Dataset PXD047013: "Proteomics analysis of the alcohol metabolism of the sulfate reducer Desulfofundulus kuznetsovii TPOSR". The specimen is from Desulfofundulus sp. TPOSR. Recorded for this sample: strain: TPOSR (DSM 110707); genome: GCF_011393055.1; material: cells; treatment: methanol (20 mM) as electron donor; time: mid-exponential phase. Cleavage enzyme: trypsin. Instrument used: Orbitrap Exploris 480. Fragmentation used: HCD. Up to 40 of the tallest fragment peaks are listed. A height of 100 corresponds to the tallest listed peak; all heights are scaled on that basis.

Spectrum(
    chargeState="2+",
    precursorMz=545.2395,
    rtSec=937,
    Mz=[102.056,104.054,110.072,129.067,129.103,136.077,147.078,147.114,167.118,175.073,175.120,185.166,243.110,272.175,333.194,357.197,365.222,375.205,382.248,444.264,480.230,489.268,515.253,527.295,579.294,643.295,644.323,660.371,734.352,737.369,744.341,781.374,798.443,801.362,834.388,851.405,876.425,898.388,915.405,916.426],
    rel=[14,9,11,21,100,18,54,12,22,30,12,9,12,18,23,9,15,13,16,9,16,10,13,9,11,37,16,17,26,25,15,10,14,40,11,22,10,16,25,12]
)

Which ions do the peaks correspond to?
147.114 y1, 333.194 y2, 480.230 y3, 643.295 y4, 744.341 y5, 801.362 y6, 915.405 y7, 175.073 b2, 129.103 y1-H2O, 579.294 y4-CH4SO, 737.369 y6-CH4SO, 851.405 y7-CH4SO, 898.388 y7-NH3, 147.078 a2, 104.054 Imm-M, 136.077 Imm-Y

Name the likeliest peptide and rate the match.
SSNGTYM[Oxidation]WK, very high

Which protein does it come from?
Tetrahydromethanopterin S-methyltransferase subunit H (GFC01_17395, A0A6N7IV54, Desulfofundulus thermobenzoicus), residues 220 to 228 (other genes whose proteins hold it: 1).

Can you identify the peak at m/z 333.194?
What appears at m/z 333.194 is y2, namely the last 2 residues (WK), charge 1+.

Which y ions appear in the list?
y1, y2, y3, y4, y5, y6 and y7.

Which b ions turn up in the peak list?
b2.